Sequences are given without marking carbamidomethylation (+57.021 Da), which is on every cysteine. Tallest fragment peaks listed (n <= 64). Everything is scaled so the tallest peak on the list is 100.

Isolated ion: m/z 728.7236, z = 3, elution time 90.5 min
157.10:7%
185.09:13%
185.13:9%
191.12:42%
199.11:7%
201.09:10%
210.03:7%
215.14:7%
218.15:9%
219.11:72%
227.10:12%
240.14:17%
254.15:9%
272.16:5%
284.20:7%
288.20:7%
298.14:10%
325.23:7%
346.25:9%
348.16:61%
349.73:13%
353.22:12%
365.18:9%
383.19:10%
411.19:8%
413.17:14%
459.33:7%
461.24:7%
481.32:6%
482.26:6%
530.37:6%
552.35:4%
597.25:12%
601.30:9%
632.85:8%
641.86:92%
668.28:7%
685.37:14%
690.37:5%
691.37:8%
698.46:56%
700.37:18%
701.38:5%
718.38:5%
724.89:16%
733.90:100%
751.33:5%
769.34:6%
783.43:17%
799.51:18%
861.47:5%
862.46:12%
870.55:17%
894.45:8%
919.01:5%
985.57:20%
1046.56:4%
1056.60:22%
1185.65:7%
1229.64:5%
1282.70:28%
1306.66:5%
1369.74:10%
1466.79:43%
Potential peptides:
1) FAELGTVPSPEADATPAALKAK (confidence 0.99)
Mods: none | Chemical formula: C98H158N24O32 | Calculated monoisotopic mass: 2183.1474 Da | Error: +0.7 ppm | Share of listed intensity explained: 88% | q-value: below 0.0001 | Precursor neutral mass: 2183.149 Da
Fragment matches:
* 218.15 = y2
* 346.25 = y3
* 459.33 = y4
* 530.37 = y5
* 698.46 = y7
* 349.73 = y7^2+
* 799.51 = y8
* 870.55 = y9
* 985.57 = y10
* 1056.60 = y11
* 1185.65 = y12
* 1282.70 = y13
* 641.86 = y13^2+
* 1369.74 = y14
* 685.37 = y14^2+
* 1466.79 = y15
* 733.90 = y15^2+
* 783.43 = y16^2+
* 862.46 = y18^2+
* 919.01 = y19^2+
* 219.11 = b2
* 348.16 = b3
* 461.24 = b4
* 718.38 = b7
* 632.85 = y13-H2O^2+
* 724.89 = y15-H2O^2+
* 601.30 = b6-H2O
* 700.37 = b7-H2O
* 191.12 = a2
* 157.10 = int. PS-CO
* 185.09 = int. PS
* 185.13 = int. AL
* 199.11 = int. TP
* 201.09 = int. AE
* 227.10 = int. PE
* 240.14 = int. PAA
* 254.15 = int. LGT-H2O
* 272.16 = int. LGT
* 298.14 = int. PEA
* 353.22 = int. PAAL
* 411.19 = int. PSPE
* 413.17 = int. PEAD
* 481.32 = int. PAALK
* 552.35 = int. PAALKA
* 597.25 = int. PSPEAD

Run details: Digested with trypsin. What were the spectra measured on? Q Exactive.